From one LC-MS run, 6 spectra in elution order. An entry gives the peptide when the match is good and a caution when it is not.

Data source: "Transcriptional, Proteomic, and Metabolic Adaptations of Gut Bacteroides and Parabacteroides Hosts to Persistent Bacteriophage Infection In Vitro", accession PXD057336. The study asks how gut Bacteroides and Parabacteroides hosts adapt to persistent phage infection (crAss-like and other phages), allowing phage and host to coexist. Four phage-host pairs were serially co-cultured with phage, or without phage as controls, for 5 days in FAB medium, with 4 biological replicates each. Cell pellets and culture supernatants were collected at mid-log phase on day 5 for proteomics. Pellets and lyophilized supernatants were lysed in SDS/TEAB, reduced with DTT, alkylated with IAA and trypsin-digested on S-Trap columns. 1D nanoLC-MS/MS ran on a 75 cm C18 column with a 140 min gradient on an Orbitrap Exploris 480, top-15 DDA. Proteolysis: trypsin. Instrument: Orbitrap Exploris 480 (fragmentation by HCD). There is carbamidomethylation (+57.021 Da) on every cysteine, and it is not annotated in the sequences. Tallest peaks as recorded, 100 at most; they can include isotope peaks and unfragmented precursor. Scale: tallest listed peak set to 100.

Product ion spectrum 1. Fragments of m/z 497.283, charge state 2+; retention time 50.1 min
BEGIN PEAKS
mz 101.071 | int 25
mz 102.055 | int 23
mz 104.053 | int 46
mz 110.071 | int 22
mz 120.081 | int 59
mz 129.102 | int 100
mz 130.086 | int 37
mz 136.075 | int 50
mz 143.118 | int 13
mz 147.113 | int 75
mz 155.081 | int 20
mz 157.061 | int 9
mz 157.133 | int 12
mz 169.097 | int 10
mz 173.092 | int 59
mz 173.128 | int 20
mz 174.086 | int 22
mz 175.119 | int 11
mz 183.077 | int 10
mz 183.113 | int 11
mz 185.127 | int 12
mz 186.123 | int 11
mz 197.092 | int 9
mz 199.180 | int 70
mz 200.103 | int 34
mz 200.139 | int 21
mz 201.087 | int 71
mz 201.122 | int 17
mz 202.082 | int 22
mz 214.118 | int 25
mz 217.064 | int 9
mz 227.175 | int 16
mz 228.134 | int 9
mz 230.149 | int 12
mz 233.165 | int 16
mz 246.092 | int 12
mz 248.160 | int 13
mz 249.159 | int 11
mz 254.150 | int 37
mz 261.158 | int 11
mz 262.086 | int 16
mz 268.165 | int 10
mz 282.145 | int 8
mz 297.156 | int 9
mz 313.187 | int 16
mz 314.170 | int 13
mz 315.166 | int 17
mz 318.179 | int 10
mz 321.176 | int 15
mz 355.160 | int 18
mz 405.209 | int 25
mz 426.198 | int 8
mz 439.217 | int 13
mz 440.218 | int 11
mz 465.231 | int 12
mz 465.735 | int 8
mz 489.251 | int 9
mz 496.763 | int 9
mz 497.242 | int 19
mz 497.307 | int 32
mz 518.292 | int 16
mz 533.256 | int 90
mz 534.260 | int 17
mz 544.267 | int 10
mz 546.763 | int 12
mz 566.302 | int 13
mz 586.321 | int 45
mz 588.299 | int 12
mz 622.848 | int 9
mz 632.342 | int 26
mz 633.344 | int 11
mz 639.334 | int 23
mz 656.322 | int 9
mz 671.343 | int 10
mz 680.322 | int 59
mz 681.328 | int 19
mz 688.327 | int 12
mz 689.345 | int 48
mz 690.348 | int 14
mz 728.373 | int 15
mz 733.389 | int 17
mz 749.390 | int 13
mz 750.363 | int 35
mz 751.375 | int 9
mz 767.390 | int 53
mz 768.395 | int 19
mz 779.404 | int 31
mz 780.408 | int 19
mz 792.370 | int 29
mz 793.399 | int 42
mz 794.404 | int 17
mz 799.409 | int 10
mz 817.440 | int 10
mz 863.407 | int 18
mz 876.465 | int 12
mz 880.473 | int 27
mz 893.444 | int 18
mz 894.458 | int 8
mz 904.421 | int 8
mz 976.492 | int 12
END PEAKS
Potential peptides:
1) IIQSLYEK [uncertain]
2) LIQSLYEK [outside chance]
Identified fragments (top candidate): y1 = 147.113, y3 = 439.217, y5 = 639.334, y6 = 767.390, y7 = 880.473, b2 = 227.175, y1-H2O = 129.102, y1-NH3 = 130.086, y6-H2O = 749.390, y6-NH3 = 750.363, a2 = 199.180, Imm-Q = 101.071, Imm-E = 102.055, Imm-Y = 136.075, y6 13C = 768.395
Apparently also in the isolation window: NSIAQIAPHYTM(+15.99)K/3 at m/z 497.25, with b2 = 202.082, b3 = 315.166, y6 = 792.370, y7 = 863.407, y8 = 976.492

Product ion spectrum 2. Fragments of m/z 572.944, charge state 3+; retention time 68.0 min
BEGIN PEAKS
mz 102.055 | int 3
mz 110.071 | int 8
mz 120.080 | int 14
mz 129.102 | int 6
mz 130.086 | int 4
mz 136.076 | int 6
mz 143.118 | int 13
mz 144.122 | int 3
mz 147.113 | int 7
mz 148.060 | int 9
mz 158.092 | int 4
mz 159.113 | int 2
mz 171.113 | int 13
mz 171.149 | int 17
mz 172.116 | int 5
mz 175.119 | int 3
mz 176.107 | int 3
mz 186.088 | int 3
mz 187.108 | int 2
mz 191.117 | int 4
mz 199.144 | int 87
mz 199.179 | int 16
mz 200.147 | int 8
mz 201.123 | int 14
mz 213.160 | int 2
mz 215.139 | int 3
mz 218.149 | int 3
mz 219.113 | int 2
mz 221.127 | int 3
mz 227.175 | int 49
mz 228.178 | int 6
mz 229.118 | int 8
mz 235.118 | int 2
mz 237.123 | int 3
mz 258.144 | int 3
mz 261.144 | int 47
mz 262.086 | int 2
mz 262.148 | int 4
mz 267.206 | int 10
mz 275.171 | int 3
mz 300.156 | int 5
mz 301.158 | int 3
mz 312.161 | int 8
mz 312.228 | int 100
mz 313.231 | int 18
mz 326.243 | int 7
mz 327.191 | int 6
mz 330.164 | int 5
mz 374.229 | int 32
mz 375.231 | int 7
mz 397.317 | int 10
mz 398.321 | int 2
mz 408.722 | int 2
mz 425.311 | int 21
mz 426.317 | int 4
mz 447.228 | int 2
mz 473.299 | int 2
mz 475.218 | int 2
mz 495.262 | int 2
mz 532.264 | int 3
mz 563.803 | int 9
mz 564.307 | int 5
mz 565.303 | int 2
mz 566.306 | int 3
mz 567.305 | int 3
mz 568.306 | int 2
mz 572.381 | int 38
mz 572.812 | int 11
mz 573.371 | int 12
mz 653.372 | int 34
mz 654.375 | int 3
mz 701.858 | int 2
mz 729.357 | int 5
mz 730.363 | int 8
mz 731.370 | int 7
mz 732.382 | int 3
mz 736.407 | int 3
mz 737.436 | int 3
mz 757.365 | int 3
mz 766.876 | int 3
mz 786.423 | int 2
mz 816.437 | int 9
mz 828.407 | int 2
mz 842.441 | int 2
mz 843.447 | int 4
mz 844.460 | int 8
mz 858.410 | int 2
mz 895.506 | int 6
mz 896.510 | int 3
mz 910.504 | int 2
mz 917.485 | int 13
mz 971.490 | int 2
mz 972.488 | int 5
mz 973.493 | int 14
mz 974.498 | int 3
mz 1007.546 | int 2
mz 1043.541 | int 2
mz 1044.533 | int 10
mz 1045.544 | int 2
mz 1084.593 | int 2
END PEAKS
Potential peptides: unknown

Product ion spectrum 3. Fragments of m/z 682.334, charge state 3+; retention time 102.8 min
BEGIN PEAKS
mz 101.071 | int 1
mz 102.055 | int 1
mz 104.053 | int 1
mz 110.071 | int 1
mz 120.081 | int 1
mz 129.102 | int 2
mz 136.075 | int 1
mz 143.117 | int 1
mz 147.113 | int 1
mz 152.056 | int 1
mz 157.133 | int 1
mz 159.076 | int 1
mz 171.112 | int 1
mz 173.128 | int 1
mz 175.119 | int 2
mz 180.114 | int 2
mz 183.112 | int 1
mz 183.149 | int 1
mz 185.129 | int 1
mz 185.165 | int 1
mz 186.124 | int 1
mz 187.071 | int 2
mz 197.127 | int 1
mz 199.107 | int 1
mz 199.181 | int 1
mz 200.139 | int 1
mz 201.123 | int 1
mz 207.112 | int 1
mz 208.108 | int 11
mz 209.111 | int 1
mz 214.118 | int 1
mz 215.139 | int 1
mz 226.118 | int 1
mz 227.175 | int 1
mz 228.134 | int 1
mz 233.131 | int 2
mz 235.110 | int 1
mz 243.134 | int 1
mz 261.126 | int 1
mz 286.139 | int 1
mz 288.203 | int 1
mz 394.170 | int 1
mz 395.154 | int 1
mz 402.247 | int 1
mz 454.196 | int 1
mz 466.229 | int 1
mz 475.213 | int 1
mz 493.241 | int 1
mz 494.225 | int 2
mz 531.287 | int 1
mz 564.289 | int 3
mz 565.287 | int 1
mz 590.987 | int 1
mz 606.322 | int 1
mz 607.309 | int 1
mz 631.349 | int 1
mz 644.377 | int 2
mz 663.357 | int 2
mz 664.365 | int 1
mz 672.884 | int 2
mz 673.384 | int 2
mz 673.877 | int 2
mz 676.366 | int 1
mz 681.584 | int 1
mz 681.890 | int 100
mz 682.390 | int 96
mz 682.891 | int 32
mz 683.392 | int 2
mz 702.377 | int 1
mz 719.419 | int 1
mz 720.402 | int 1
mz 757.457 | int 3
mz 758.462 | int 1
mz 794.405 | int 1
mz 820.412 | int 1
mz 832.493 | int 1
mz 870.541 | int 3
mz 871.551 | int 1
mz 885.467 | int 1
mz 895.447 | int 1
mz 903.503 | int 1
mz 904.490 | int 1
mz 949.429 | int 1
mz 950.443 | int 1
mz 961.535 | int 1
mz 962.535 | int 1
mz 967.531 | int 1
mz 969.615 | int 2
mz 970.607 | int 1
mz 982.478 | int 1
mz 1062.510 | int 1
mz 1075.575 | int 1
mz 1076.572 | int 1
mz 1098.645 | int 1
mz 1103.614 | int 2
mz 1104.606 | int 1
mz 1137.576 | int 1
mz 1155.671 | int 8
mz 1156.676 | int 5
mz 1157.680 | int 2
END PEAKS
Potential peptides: no confident match

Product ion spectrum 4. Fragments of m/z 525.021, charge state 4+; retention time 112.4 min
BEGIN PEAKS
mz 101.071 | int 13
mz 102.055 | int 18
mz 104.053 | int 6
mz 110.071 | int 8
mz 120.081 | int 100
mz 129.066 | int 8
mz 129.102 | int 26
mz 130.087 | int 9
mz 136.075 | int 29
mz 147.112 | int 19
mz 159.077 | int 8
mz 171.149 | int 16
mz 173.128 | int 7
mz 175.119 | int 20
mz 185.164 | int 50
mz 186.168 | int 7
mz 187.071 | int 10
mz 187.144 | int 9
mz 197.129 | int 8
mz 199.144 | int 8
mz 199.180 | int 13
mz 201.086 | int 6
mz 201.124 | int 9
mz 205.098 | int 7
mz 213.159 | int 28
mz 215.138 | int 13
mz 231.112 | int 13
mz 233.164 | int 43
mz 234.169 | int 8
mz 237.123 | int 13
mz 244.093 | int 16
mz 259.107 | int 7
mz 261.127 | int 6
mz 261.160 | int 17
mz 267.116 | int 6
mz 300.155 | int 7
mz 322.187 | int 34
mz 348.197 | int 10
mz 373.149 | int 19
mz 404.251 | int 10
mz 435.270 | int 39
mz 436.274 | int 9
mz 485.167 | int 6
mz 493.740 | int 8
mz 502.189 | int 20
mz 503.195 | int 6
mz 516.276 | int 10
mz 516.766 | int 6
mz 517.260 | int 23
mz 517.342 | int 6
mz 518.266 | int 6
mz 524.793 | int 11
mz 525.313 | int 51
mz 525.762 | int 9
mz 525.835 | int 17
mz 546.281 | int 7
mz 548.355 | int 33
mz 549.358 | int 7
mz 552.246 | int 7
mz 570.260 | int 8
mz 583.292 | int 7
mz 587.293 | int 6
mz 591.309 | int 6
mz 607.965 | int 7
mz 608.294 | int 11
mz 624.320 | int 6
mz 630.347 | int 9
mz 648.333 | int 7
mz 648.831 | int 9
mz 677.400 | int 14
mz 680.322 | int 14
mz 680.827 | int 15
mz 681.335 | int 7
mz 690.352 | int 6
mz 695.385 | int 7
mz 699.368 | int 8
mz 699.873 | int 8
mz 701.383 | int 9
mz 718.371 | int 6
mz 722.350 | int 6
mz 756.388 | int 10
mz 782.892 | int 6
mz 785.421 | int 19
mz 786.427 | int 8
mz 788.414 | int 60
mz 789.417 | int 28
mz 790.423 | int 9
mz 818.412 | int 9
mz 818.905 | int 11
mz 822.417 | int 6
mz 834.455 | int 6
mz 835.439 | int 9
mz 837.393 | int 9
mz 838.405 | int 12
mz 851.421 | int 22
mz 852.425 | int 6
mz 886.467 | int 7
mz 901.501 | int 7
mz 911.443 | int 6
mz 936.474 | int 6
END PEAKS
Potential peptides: no confident match

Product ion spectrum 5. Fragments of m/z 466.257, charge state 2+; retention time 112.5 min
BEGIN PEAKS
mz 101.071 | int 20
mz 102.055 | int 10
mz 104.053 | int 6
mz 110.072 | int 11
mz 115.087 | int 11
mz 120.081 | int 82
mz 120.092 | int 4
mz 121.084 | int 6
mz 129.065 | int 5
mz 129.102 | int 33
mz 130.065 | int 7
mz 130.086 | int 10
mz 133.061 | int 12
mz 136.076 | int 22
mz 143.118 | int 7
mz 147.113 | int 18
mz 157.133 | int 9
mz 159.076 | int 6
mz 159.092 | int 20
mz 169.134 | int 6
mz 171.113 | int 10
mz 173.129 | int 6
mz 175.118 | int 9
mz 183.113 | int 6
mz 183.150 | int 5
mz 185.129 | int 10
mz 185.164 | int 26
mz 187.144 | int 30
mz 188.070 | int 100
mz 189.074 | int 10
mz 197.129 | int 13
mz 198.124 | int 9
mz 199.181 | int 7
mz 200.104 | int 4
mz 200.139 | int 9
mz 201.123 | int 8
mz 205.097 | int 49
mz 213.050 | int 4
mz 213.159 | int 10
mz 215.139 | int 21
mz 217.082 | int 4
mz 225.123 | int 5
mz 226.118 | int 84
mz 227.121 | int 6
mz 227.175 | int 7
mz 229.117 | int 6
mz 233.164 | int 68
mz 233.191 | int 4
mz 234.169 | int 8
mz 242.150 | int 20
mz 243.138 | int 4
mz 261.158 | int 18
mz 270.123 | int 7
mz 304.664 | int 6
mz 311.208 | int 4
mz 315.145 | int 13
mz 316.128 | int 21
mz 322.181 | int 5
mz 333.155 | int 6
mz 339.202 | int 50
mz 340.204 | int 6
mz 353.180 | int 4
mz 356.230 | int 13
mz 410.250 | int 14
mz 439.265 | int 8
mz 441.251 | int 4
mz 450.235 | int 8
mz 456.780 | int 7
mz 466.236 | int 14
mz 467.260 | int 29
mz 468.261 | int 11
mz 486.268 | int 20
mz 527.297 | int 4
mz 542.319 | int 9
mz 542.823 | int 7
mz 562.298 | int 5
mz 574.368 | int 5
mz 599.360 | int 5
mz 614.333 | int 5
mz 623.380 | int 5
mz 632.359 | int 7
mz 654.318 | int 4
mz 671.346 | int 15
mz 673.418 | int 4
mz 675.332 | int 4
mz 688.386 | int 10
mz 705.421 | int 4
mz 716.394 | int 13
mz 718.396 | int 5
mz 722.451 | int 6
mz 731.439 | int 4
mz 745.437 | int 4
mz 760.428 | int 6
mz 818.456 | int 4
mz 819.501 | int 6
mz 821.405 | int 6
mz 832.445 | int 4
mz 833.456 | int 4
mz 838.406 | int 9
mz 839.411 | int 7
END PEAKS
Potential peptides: unknown

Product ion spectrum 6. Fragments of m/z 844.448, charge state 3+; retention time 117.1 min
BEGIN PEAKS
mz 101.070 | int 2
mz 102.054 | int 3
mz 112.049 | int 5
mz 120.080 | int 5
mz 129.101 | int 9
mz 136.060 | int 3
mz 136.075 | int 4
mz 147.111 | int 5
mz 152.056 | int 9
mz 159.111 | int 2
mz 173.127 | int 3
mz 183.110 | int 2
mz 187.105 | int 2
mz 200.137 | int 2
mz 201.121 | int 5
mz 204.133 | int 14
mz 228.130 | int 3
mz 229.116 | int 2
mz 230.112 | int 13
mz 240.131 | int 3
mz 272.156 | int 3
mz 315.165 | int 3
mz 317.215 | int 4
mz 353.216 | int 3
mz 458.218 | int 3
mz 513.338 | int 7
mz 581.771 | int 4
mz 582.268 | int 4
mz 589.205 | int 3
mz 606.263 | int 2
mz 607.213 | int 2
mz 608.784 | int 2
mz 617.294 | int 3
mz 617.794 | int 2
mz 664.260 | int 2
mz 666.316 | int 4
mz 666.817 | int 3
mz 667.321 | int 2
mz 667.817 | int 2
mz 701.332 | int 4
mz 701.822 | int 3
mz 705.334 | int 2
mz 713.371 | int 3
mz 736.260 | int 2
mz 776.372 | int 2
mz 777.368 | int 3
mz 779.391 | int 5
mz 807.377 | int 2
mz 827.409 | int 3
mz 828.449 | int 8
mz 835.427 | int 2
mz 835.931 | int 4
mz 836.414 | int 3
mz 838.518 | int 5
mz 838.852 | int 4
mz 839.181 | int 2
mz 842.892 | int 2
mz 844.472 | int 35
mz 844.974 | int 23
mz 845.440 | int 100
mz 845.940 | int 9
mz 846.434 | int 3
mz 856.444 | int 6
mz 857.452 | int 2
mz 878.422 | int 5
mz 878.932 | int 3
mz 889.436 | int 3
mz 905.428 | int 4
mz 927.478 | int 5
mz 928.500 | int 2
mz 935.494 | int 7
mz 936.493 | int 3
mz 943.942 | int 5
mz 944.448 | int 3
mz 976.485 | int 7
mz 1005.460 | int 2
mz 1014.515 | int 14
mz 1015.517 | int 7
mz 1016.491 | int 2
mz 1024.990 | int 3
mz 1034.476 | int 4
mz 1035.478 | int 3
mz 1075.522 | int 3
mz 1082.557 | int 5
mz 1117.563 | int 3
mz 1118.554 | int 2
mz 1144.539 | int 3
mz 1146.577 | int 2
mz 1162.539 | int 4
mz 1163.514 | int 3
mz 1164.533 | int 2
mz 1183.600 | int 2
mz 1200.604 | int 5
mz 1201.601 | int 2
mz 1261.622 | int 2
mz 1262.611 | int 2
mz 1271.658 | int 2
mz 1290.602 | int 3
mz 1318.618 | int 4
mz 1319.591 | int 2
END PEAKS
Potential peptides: unassigned
A peptide near this m/z would explain some peaks: VGDNYDKIEQVASVSANNDPVIGK/3 at m/z 844.76, with y1 = 147.111, y2 = 204.133, y5 = 513.338, b6 = 664.260, y10 = 1014.515, b9 = 1034.476, b10 = 1162.539, y13 = 1271.658